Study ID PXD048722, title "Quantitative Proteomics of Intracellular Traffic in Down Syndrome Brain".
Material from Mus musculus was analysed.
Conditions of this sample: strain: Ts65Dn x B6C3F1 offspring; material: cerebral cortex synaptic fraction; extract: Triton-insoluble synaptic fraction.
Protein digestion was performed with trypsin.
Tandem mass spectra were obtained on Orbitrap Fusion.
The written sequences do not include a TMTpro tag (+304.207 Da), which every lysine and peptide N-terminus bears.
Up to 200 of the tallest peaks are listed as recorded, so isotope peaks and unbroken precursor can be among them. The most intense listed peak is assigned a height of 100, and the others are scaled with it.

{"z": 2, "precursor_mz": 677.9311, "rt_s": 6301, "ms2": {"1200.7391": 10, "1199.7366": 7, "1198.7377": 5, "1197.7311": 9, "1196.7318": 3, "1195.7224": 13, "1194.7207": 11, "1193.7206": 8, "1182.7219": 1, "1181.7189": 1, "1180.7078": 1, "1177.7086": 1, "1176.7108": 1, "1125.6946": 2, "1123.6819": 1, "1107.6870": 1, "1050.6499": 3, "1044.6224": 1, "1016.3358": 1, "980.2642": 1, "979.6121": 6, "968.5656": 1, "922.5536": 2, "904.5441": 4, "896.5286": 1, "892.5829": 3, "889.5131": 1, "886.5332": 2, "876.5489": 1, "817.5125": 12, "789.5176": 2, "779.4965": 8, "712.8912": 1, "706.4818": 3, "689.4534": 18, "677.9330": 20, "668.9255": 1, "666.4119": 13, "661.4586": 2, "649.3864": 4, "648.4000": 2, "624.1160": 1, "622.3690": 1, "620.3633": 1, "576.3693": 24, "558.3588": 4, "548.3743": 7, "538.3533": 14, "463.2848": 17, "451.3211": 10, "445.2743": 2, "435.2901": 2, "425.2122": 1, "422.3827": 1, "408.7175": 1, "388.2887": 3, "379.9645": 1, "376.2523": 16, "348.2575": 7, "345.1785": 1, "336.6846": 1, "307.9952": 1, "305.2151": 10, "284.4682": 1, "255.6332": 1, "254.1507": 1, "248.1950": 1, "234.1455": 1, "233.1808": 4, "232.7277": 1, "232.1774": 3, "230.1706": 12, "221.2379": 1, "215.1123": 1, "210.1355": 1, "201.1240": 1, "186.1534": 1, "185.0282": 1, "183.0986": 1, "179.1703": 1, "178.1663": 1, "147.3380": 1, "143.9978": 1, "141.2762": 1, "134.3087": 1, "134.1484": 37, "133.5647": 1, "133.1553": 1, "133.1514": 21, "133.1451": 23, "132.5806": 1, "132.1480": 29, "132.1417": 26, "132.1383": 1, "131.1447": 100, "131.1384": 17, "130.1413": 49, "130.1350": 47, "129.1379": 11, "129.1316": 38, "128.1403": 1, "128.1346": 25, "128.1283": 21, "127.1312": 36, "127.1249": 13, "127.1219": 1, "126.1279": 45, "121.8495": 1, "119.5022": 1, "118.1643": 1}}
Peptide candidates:
* ASLLQSK: almost certain
PTMs: only the fixed ones; Backbone bonds with an ion: 6 of 6; Protein: Protein EFR3 homolog B (Efr3b, Q6ZQ18); Measured neutral mass: 1353.848 Da; Residues whose order the peaks leave open: none
Identified fragments: 126.1279 (tag reporter), 127.1219 (tag reporter), 127.1249 (tag reporter), 127.1312 (tag reporter), 128.1283 (tag reporter), 128.1346 (tag reporter), 128.1403 (tag reporter), 129.1316 (tag reporter), 129.1379 (tag reporter), 130.1350 (tag reporter), 130.1413 (tag reporter), 131.1384 (tag reporter), 131.1447 (tag reporter), 132.1383 (tag reporter), 132.1417 (tag reporter), 132.1480 (tag reporter), 133.1451 (tag reporter), 133.1514 (tag reporter), 133.1553 (tag reporter), 134.1484 (tag reporter), 201.1240 (internal SL), 305.2151 (tag ion), 348.2575 (a1), 376.2523 (b1), 435.2901 (a2), 445.2743 (b2-18), 451.3211 (y1), 463.2848 (b2), 538.3533 (y2), 548.3743 (a3), 558.3588 (b3-18), 576.3693 (b3), 648.4000 (y3-18), 649.3864 (y3-17), 661.4586 (a4), 666.4119 (y3), 668.9255 (p-18^2), 677.9330 (p^2), 689.4534 (b4), 779.4965 (y4), 789.5176 (a5), 817.5125 (b5), 876.5489 (a6), 886.5332 (b6-18), 892.5829 (y5), 904.5441 (b6), 979.6121 (y6)